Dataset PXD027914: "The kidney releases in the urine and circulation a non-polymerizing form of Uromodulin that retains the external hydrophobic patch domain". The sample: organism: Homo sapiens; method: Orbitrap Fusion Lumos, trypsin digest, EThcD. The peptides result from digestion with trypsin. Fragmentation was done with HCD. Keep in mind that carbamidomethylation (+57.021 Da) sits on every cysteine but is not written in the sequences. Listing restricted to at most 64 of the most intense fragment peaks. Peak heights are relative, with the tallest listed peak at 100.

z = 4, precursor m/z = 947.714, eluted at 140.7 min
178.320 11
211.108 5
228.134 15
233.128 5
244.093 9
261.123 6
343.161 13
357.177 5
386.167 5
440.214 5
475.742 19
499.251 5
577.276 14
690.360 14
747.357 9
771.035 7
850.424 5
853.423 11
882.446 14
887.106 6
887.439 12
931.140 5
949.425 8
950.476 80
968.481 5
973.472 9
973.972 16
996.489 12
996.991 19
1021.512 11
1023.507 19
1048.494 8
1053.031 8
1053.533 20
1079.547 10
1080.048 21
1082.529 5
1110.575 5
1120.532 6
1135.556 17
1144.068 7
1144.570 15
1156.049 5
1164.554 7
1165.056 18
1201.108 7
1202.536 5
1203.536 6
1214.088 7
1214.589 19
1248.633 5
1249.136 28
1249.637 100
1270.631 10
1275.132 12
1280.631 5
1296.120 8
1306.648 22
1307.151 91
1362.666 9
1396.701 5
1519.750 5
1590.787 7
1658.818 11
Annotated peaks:
950.476 → y8+
475.742 → y8++
1165.056 → b22++ M+1
1135.556 → y10+
690.360 → y6+
577.276 → y5+
343.161 → int. EVN
853.423 → y7+
1658.818 → y15+
1021.512 → y9+
1270.631 → y23++
1048.494 → b10+
949.425 → b9+
1164.554 → b22++
499.251 → b5+
211.108 → b2-H2O+
1156.049 → b22-NH3++
440.214 → int. PEVN
357.177 → b3+
386.167 → int. DQAA
Candidate: IDQAAYESAVAEPLNASYHVPTPEVNAPYIAEMAR (confidence 0.90)
Modifications: none
Chemical formula: C168H255N43O55S
Theoretical neutral mass: 3786.8199 Da
Explained intensity: 30%
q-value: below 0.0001
Neutral mass: 3786.827 Da